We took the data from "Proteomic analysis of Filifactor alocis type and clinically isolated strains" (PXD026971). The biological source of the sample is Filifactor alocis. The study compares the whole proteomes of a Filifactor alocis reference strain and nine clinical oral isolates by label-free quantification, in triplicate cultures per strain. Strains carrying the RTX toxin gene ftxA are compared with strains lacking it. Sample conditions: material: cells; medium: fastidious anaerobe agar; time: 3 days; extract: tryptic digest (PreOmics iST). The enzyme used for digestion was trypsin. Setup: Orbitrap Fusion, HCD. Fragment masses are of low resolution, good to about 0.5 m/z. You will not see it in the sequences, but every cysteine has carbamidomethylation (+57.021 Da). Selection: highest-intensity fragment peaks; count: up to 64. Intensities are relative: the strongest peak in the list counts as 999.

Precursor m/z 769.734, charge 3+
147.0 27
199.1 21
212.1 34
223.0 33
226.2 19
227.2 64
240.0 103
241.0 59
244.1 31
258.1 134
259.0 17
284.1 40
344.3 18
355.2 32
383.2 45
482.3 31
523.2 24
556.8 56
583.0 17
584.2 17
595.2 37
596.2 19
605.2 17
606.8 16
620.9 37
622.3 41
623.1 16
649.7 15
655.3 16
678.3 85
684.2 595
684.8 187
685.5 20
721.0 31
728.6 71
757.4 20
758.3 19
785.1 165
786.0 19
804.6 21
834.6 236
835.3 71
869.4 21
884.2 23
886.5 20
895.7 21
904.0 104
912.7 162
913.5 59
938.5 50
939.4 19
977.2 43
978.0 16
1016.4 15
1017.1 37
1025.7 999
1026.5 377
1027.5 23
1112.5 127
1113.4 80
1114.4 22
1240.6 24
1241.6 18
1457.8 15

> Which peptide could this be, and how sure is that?
EQPEGVVLSQKPEEGEQAKPK - 99%

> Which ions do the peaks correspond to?
147.0,y1
227.2,y2-NH3
240.0,b2-H2O
244.1,y2
258.1,b2
355.2,b3
523.2,b5-H2O
620.9,y11^2
622.3,b6-H2O
678.3,y19-H2O^3
684.2,y19^3
684.8,y12^2
728.6,y13^2
785.1,y14^2
804.6,b15^2
834.6,y15^2
884.2,y16^2
904.0,y17-NH3^2 or y17-H2O^2
912.7,y17^2
977.2,y18^2
1025.7,y19^2
1112.5,y10
1113.4,y10 isotope
1240.6,y11
1241.6,y11 isotope

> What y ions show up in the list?
y1, y2, y10, y11, y12, y13, y14, y15, y16, y17, y18 and y19.

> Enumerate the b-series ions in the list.
b2, b3 and b15.

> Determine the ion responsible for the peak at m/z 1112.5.
m/z 1112.5 = y10; the last 10 residues (PEEGEQAKPK), charge 1+.